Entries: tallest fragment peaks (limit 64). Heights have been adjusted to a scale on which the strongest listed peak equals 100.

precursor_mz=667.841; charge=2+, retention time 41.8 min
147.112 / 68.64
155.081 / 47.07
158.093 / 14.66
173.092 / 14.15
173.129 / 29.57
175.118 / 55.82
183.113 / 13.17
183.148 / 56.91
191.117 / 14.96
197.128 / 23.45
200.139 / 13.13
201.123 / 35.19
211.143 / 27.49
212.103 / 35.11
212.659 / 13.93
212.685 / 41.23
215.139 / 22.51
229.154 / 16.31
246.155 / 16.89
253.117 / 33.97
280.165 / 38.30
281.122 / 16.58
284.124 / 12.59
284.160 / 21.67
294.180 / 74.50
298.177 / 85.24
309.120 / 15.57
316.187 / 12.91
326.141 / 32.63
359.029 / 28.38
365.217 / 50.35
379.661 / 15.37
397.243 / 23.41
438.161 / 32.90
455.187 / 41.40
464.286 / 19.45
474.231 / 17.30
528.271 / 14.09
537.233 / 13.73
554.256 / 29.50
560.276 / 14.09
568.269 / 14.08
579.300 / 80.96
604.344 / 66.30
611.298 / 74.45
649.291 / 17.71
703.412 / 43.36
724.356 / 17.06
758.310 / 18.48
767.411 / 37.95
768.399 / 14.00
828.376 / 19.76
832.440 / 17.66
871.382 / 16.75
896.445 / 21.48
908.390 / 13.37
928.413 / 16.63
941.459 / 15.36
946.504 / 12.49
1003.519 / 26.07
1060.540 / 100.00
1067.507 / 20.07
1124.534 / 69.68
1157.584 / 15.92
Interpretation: LPGGNEVGM(ox)VAFK
Probability: 99%
Modifications: oxidation on M9
Elemental formula: C59H95N15O18S
Calculated mass: 1333.6700 Da
Bonds covered: 10 of 12
Taxon: Homo sapiens
Observed mass: 1333.667 Da
Stretches of unproven order: G4-N5, V7-G8
Peak identities: 1060.54 [y11-64], 579.30 [y12-64^2], 294.18 [y2], 611.30 [y12^2], 1124.53 [y11], 147.11 [y1], 604.34 [y6-64], 183.15 [a2], 365.22 [y3], 703.41 [y7-64], 455.19 [PGGNE internal], 767.41 [y7], 212.10 [PGG internal], 554.26 [y11-17^2], 211.14 [b2], 1003.52 [y10-64], 896.45 [y8], 1067.51 [y10], 464.29 [y4], 724.36 [b8], 1157.58 [y12-64], 568.27 [b6]

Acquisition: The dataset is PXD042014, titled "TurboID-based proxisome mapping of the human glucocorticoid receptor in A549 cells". Sample: Homo sapiens. The sample: strain: A549; material: cells; extract: streptavidin pull-down of biotinylated proteins. Protease: trypsin. MS instrument: Q Exactive HF | fragmentation: HCD.